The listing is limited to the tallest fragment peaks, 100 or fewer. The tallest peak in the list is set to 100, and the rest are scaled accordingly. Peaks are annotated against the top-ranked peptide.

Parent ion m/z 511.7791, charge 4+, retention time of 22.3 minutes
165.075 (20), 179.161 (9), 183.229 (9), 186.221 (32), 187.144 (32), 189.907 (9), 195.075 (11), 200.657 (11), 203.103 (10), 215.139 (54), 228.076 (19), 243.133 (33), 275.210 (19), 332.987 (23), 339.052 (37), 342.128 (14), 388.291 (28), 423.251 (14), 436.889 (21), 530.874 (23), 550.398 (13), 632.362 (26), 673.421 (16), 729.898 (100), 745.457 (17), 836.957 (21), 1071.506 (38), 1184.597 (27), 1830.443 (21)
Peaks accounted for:
729.898: y13^2+
215.139: a2
243.133: b2
388.291: y3
632.362: y5
836.957: y15^2+
275.210: y2
745.457: y6
Assignment: IEETIGNIRDSAIEDIKK
Reliability: fairly high
Modified residues: none
Molecular formula: C87H150N24O32
Mass error: +1.2 ppm
Bond coverage: 7 of 17
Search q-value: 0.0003
Measured neutral mass: 2043.087 Da
Order taken from the database: I1-E2, T4-I5, G6-A12, E14-D15

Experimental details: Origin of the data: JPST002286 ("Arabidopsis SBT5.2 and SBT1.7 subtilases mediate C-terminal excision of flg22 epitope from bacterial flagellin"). Conditions of this sample: organism: Arabidopsis thaliana; strain: Columbia; material: native 2D gel piece of submerged culture medium; genotype: wild type; medium: B5 liquid medium with 1% sucrose; extract: in-gel Lys-C/trypsin digest. Proteolysis: trypsin. The measurements used Q Exactive as the mass spectrometer and HCD for fragmentation.